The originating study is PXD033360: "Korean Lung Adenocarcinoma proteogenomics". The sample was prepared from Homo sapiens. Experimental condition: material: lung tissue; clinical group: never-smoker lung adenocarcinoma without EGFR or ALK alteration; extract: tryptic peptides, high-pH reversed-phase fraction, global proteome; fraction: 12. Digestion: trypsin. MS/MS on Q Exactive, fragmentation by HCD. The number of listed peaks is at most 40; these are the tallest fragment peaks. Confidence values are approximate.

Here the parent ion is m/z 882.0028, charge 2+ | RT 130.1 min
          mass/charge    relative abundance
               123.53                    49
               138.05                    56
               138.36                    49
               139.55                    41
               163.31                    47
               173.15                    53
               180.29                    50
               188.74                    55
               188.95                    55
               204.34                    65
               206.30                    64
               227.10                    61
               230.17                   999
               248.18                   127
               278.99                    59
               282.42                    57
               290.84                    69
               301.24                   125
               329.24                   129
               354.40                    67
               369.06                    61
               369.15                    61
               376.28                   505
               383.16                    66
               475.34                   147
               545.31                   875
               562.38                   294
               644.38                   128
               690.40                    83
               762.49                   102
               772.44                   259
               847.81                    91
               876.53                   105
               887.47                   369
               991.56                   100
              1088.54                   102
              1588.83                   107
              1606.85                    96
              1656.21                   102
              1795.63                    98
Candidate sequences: {"[TMT6plex]-VTDVQDNSISVK[TMT6plex]": 0.99}
Mods: a TMT 6/10/11-plex tag on the N-terminus and a TMT 6/10/11-plex tag on K12
Elemental formula: C70[13C]8H133N17[15N]2O26
Intensity explained: 70%
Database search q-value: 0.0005
Taxon: Homo sapiens
Peptide ends: one end was not made by the enzyme
Ions assigned:
  230.17 intact tag
  301.24 a(1)
  329.24 b(1)
  376.28 y(1)
  475.34 y(2)
  545.31 b(3)
  562.38 y(3)
  644.38 b(4)
  762.49 y(5)
  772.44 b(5)
  876.53 y(6)
  887.47 b(6)
  991.56 y(7)
  1088.54 b(8)